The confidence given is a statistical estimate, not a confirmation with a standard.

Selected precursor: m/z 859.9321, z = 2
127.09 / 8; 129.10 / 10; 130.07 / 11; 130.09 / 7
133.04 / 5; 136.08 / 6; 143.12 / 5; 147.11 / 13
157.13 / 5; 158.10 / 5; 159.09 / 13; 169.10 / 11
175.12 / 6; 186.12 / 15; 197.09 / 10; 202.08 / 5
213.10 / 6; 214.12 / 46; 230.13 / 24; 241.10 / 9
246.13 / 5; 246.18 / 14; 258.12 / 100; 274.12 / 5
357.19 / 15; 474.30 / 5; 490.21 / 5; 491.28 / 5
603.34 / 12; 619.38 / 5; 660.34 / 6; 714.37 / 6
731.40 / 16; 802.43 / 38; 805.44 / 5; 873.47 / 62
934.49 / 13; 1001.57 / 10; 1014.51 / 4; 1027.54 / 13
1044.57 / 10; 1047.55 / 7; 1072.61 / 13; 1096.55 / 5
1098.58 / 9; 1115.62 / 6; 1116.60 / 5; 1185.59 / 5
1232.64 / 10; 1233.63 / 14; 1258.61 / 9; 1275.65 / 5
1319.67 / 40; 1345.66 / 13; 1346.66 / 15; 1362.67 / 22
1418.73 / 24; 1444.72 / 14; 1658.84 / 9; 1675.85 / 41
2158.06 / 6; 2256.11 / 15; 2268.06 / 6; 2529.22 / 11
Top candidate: WAVSC[Carbamidomethyl]AK[Carbamyl]AAQEDIVK, 0.90
Mods: carbamidomethylation on C5 and carbamylation on K7
Elemental formula: C74H119N21O24S
Theoretical neutral mass: 1717.8458 Da
Mass error: +2.3 ppm
Bonds covered: 12 of 14
Source protein: Isoleucine--tRNA ligase (ileS, A0A7H8U9I7)
Residues: 687-701
Species: Enterobacter cloacae
Measured neutral mass: 1717.850 Da
Peak identities:
mz,ion
147.11,y1
246.18,y2
474.30,y4
603.34,y5
731.40,y6
802.43,y7
873.47,y8
1044.57,y9
1115.62,y10
1275.65,y11
1362.67,y12
258.12,b2
357.19,b3
129.10,y1-H2O
130.09,y1-NH3
714.37,y6-NH3
1027.54,y9-NH3
1098.58,y10-NH3
1258.61,y11-NH3
1345.66,y12-NH3
1444.72,y13-NH3
230.13,a2
490.21,int. SC[Carbamidomethyl]AK[Carbamyl]
133.04,immonium C(cam)
159.09,immonium W
1346.66,y12-NH3 M+1

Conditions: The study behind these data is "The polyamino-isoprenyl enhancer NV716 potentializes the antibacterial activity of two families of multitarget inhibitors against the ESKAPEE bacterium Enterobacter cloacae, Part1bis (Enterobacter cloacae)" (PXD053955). The specimen is from Enterobacter cloacae. Sample details: strain: ATCC 23355; material: cell lysate; extract: streptavidin enrichment of click-labelled proteins. Digestion protease: trypsin. MS used: Q Exactive Plus. Note that fragments of known charge are reported as if singly charged.